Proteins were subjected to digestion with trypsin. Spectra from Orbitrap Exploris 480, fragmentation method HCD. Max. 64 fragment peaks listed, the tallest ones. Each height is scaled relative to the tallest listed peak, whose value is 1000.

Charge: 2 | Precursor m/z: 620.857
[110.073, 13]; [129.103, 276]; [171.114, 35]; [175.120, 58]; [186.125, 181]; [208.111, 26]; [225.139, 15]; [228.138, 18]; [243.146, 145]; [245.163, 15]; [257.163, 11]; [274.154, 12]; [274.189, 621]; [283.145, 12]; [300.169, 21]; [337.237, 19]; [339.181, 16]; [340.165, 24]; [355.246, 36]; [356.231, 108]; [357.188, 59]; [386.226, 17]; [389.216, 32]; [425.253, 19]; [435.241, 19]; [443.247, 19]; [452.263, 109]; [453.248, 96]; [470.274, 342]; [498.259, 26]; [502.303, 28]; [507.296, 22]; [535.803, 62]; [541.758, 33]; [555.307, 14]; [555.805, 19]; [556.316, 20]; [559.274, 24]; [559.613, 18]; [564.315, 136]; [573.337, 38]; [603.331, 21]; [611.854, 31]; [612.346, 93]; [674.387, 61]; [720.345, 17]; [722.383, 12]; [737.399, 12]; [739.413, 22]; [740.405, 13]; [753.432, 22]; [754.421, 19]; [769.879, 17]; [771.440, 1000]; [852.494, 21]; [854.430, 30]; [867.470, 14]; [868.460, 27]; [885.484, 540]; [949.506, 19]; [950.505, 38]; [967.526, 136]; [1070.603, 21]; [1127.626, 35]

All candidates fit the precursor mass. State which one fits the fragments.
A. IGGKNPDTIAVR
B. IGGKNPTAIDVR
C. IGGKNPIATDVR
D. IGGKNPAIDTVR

Choose B, IGGKNPTAIDVR. b and y ions matched in the spectrum: 17 for A, 22 for B, 19 for C and 17 for D.

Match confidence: very strong
Ion assignments:
771.440,y7
274.189,y2
885.484,y8
470.274,b5
186.125,int(GK)
243.146,int(KN)
564.315,y11²⁺
967.526,b10
452.263,b5-H2O
356.231,b4
453.248,b5-NH3
612.346,parent-NH3²⁺
535.803,y10²⁺
674.387,y6
357.188,int(GGKN)
175.120,y1
573.337,y5
950.505,b10-NH3
1127.626,y11
171.114,b2
389.216,y3
611.854,parent-H2O²⁺
502.303,y4
868.460,y8-NH3
498.259,int(PTAID)
507.296,y9²⁺
753.432,y7-H2O
739.413,b8
1070.603,y10
300.169,int(GKN)
852.494,b9
556.316,y5-NH3
443.247,y8²⁺
555.805,y11-NH3²⁺
949.506,b10-H2O
228.138,b3
386.226,y7²⁺
867.470,y8-H2O
555.307,y11-H2O²⁺
722.383,b8-NH3
257.163,y2-NH3